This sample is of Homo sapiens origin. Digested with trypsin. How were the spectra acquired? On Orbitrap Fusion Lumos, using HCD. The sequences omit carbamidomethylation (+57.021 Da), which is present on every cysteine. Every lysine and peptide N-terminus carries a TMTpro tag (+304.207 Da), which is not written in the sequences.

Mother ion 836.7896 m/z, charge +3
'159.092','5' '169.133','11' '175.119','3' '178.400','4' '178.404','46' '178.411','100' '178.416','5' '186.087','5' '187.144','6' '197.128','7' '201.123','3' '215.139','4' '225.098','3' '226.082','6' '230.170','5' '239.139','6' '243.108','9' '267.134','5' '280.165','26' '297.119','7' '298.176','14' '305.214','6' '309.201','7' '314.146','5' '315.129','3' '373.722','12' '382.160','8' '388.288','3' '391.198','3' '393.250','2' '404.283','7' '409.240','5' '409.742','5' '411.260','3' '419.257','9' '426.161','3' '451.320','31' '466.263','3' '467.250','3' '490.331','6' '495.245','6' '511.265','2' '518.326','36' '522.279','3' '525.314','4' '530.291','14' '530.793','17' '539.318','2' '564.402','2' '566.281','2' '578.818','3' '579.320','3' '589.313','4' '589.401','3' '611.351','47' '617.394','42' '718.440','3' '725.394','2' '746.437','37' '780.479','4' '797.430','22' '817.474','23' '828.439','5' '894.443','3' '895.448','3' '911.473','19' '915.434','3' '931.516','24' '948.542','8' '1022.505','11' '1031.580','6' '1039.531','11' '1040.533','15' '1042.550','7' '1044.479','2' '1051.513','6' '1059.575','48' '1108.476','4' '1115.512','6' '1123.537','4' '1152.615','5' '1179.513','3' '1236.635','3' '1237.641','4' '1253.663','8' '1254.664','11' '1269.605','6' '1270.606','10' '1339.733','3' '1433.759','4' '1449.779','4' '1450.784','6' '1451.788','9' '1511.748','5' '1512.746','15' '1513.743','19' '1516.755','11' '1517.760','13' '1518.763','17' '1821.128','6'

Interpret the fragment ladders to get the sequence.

Precursor m/z 836.7896 at 3+ works out to 2507.347 Da neutral mass.

y series, read from the C-terminus, beginning at water plus a proton (19.018):
y1 451.320: +432.302 = K(+304.21)
y2 611.351: +160.031 = C(+57.02)
y3 797.430: +186.079 = W
y4 911.473: +114.043 = N
y5 1039.531: +128.058 = Q
y6 1152.615: +113.084 = L/I
y7 1253.663: +101.048 = T
y9 1449.779: +196.116 = a gap, perhaps P + V
Going from the last y ion to the whole peptide (MH+): 1058.58 = a gap, not read here

b-ion ladder, read starting at the N-terminus, from a single proton (1.007):
b1 419.257: +418.250 = N with the terminal +304.21
b2 518.326: +99.069 = V
b3 617.394: +99.068 = V
b4 746.437: +129.043 = E
b5 817.474: +71.037 = A
b6 931.516: +114.042 = N
b7 1059.575: +128.059 = Q

So far the sequence reads NVVEANQ[196.116 Da]TLQNWCK, with masses in place of the unread parts. Each L may be isoleucine.

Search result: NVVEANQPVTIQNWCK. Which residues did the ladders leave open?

196.116: PV, 196.121 by calculation
Calculated mass 2507.345 Da; observed 2507.347 Da.

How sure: 0.99
Peak labels: 1059.575 b7+, 611.351 y2+, 617.394 b3+, 746.437 b4+, 518.326 b2+, 451.320 y1+, 280.165 int. PVT-H2O, 931.516 b6+, 817.474 b5+, 797.430 y3+, 911.473 y4+, 1040.533 y5+ 13C, 298.176 int. PVT, 1039.531 y5+, 1022.505 y5-NH3+, 1254.664 y7+ 13C, 419.257 b1+, 1253.663 y7+, 297.119 int. EAN-H2O, 1042.550 b7-NH3+, 490.331 a2+, 305.214 whole tag, 1031.580 a7+, 1152.615 y6+, 159.092 imm. W, 314.146 int. ANQ, 1237.641 y7-NH3+ 13C, 1449.779 y9+, 411.260 int. PVTI, 1236.635 y7-NH3+, 315.129 int. EAN, 894.443 y4-NH3+, 895.448 y4-NH3+ 13C, 589.401 a3+, 718.440 a4+, 539.318 int. PVTIQ, 725.394 y9++